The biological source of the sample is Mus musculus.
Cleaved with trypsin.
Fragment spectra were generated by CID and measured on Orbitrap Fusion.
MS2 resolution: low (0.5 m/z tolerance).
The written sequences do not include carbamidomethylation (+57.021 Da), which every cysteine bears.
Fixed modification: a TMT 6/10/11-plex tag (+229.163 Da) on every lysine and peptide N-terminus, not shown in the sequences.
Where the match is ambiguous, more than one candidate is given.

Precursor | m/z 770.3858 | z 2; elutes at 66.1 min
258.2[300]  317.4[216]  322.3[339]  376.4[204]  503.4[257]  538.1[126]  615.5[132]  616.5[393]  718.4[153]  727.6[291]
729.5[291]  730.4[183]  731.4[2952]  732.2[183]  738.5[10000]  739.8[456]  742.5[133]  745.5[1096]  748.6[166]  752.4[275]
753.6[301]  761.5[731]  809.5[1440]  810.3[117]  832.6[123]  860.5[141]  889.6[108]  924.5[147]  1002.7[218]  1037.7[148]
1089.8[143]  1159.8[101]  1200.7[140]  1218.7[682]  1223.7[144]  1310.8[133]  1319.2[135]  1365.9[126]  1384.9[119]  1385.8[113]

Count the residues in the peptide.
11 residues in total.

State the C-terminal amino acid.
Arginine, written R.

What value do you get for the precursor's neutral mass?
1538.757 Da; that is (m/z − 1.00728) times 2.

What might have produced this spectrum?
SWIDTGLSEM[Oxidation]R (prob. 0.99)

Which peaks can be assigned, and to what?
322.3 y2 | 503.4 b2 | 616.5 b3 | 731.4 b4 | 732.2 b4 M+1 | 761.5 parent-H2O(2+) | 809.5 y7 | 810.3 y7 M+1 | 832.6 b5 | 889.6 b6 | 1002.7 b7 | 1200.7 b9-H2O | 1218.7 b9

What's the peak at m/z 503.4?
That peak, m/z 503.4, is b2: the first 2 residues (SW), charge 1+.

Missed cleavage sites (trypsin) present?
Zero missed sites.

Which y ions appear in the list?
y2 and y7.

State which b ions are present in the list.
b2, b3, b4, b5, b6, b7 and b9.